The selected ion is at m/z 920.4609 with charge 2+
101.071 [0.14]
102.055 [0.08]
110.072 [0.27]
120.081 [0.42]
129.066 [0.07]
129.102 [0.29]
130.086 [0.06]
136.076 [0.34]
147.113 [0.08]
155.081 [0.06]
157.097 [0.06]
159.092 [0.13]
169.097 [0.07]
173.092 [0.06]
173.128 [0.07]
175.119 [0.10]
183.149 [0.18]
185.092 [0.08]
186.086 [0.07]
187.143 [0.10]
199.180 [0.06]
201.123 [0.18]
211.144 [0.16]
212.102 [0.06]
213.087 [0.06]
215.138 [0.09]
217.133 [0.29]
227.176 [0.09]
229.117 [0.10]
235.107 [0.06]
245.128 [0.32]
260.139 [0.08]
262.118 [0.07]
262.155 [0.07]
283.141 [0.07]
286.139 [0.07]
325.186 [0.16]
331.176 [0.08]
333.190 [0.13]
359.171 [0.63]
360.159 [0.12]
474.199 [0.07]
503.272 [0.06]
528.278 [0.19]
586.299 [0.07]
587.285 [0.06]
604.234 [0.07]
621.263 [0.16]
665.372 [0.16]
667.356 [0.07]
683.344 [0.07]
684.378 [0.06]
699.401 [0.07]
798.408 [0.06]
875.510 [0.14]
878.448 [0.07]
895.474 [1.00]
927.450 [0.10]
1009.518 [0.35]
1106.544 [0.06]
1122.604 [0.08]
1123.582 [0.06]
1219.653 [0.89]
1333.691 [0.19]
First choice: FDPFNPLNPNRPGQGGI
Estimated probability: 98%
Modifications: none; Calculated mass: 1838.9064 Da; Matched intensity: 49%; Backbone bonds with an ion: 8 of 16; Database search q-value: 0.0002; Protein: Proteasome inhibitor PI31 subunit (PI31, Q9V637); Protein's organism: Drosophila melanogaster; Observed mass: 1838.907 Da; Peptide ends: one end was not made by the enzyme
Annotation: {"101.071": "immonium Q", "120.081": "immonium F", "235.107": "a2", "283.141": "internal PGQ", "325.186": "internal NPL", "359.171": "internal PFN", "360.159": "b3", "474.199": "internal DPFN", "528.278": "y6", "604.234": "b5-NH3", "621.263": "b5", "667.356": "y13++", "684.378": "y7", "878.448": "y9-NH3", "895.474": "y9", "1009.518": "y10", "1122.604": "y11", "1219.653": "y12", "1333.691": "y13"}

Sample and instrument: The origin of the sample is Drosophila melanogaster. Proteolytic enzyme: trypsin. The instrument was Q Exactive, and the fragmentation method was HCD.